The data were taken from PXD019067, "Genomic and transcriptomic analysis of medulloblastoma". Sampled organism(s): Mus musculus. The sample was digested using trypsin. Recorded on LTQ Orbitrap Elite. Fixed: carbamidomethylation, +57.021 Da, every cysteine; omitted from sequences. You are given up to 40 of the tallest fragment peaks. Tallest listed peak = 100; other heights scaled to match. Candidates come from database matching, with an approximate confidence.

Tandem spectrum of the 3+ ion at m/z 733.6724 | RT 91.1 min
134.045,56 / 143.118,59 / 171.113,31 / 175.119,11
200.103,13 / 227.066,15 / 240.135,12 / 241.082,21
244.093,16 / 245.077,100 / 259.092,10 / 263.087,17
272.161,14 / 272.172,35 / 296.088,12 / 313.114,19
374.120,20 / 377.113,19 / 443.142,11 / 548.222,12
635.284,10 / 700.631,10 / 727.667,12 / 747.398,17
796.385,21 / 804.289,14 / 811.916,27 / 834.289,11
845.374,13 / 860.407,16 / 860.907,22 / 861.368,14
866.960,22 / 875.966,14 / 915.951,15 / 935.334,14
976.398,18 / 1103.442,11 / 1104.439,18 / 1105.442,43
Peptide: QAAPAAPS(+79.97)PPERPAEPVT(+79.97)PR
Match confidence: 90%
Competing matches: none in contention
Elemental formula: C89H145N27O34P2 | Theoretical neutral mass: 2197.9922 Da | Mass error: +1.4 ppm | Intensity explained: 14% | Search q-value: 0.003 | Protein match: Centromere protein U (Cenpu, Q8C4M7) | Position in protein: 157-176 | Organism: Mus musculus | Measured neutral mass: 2197.995 Da | Order not shown by the fragments: Q1-A2, A3-A6, P7-T18
What each peak is:
y1: 175.12
b2: 200.10
y2: 272.17
parent-H2O+++: 727.67
y14-H3PO4++: 796.39
y14++: 845.37
y17-H3PO4++: 915.95